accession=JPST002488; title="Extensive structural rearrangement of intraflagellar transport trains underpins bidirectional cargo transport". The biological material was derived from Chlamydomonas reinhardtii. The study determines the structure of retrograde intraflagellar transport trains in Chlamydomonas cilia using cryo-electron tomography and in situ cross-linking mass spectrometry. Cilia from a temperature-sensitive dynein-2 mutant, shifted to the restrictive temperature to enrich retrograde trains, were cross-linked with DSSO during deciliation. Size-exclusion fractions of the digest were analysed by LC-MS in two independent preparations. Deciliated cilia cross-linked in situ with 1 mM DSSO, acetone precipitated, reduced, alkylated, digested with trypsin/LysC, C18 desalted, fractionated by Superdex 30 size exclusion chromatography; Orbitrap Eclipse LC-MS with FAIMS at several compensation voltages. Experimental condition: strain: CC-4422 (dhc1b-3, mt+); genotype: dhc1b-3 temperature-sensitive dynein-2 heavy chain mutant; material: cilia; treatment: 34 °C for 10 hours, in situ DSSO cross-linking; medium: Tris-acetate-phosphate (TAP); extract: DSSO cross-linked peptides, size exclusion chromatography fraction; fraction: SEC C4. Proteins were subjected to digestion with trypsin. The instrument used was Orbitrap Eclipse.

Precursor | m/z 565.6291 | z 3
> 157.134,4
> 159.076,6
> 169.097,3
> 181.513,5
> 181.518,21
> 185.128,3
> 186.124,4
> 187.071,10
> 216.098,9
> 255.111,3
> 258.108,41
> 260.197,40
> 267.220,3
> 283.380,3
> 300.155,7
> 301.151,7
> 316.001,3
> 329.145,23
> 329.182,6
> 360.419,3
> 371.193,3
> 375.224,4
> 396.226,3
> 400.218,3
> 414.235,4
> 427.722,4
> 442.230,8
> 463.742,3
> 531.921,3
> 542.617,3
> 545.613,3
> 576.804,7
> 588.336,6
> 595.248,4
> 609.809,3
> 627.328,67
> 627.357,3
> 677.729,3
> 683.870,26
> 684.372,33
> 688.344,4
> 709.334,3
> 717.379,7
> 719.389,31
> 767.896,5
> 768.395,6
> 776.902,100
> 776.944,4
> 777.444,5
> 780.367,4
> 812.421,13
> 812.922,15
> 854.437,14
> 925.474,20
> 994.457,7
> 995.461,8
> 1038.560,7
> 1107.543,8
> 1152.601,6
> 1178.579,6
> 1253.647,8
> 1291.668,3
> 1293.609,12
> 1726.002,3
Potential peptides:
#1 AADAITNLAHENVDIK, probability 99%
Modified residues: none
Precursor error: +1.2 ppm
Matched intensity: 81%
Bond coverage: 13 of 15
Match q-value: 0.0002
Source protein: BTB domain-containing protein (CHLRE_04g231516v5, A0A2K3DV16)
Labelled peaks: 157.134 = AI-CO internal, 159.076 = AD-CO internal, 185.128 = AI internal, 187.071 = AD internal, 216.098 = TN internal, 258.108 = b3, 260.197 = y2, 300.155 = DAI internal, 301.151 = a4, 329.145 = b4, 329.182 = ITN internal, 371.193 = ADAI internal, 375.224 = y3, 400.218 = AITN internal, 414.235 = a5, 427.722 = y7^2+, 442.230 = b5, 576.804 = y10^2+, 588.336 = y5, 627.328 = y11^2+, 683.870 = y12^2+, 684.372 = y12^2+ isotope, 709.334 = b14-H2O^2+, 717.379 = y6, 719.389 = y13^2+, 767.896 = y14-H2O^2+, 768.395 = y14-NH3^2+, 776.902 = y14^2+, 812.421 = y15^2+, 812.922 = y15^2+ isotope, 854.437 = y7, 925.474 = y8, 1038.560 = y9, 1107.543 = b11, 1152.601 = y10, 1253.647 = y11